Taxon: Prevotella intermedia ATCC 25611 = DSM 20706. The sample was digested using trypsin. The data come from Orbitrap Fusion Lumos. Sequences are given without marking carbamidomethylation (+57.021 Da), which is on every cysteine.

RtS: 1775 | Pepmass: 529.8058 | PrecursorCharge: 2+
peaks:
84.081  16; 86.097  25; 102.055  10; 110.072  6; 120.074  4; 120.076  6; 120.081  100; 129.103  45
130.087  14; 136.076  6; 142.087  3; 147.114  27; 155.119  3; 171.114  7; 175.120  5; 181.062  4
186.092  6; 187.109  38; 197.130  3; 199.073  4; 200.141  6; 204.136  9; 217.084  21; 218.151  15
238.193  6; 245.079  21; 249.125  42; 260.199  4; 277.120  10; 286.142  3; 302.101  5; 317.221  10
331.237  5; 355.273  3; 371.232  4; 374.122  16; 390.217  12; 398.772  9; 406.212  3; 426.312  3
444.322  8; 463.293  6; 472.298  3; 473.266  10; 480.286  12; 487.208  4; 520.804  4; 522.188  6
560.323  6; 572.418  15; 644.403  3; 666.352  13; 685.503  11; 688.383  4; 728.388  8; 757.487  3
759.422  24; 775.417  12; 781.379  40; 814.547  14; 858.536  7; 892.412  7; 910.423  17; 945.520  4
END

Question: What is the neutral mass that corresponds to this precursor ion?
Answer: It is 1057.597 Da, since (m/z − 1.00728) × 2 gives that value.

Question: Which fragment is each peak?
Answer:
ion	m/z
imm. K-NH3	84.081
imm. L/I	86.097
imm. E	102.055
y1-H2O	129.103
y1-NH3	130.087
y1	147.114
y2-H2O	200.141
a2	217.084
y2	218.151
b2	245.079
y3	331.237
IKL internal	355.273
EIK internal	371.232
b3	374.122
y7-H2O²⁺	398.772
y4-H2O	426.312
y4	444.322
y8-H2O²⁺	463.293
y8²⁺	472.298
b4	487.208
p-H2O²⁺	520.804
y5	572.418
y6	685.503
b6	728.388
y7	814.547

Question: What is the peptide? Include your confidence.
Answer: DEEIKLIAK, almost certain
Apparently also in the isolation window: FEDGEYGIK (2+), giving y2 260.199, b2 277.120, y3 317.221, y4 480.286, y6 666.352, y7 781.379, y8 910.423